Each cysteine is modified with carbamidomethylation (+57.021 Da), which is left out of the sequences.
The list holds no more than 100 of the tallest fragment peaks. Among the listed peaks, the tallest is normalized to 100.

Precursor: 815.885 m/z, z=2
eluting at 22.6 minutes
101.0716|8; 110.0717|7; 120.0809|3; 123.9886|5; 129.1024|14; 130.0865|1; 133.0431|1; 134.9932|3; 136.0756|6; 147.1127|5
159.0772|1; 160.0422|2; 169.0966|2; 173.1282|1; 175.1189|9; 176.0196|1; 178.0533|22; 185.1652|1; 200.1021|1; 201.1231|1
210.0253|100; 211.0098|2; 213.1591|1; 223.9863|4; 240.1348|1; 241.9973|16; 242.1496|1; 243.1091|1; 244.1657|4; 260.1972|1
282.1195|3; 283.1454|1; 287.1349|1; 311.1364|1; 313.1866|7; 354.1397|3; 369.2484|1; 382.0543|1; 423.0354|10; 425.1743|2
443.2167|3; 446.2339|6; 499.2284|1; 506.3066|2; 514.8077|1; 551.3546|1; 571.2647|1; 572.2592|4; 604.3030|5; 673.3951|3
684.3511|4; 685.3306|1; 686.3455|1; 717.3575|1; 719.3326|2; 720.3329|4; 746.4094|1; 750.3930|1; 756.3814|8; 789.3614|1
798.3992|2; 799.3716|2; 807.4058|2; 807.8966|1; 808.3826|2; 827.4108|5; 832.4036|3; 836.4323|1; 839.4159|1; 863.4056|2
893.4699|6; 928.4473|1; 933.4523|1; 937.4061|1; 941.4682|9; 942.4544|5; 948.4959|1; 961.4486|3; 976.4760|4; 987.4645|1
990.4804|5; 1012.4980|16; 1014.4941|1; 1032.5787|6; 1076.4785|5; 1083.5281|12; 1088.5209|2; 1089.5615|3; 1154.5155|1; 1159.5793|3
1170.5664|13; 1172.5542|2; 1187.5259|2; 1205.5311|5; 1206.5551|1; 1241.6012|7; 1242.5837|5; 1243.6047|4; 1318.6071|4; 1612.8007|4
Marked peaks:
175.12,y1 +R
443.22,y3 +HM
572.26,y4 +E
756.38,y6 +AI
827.41,y7 +A
941.47,y8 +N
1012.50,y9 +A
1083.53,y10 +A
1170.57,y11 +S
1241.60,y12 +A
110.07,immonium H
Sequence: GSSSAASAANAAIEHMR [0.99]
Modified residues: none | Theoretical neutral mass: 1629.7529 Da | From protein: malate dehydrogenase (ACA1_152960, L8HFT9) | Species: Acanthamoeba castellanii | Observed mass: 1629.755 Da | Residues the ladder does not order: G1-A5, A12-I13, H15-M16

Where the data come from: Sample: Acanthamoeba castellanii str. Neff. Conditions of this sample: strain: Neff; material: purified mature cyst walls. The enzyme used for digestion was trypsin.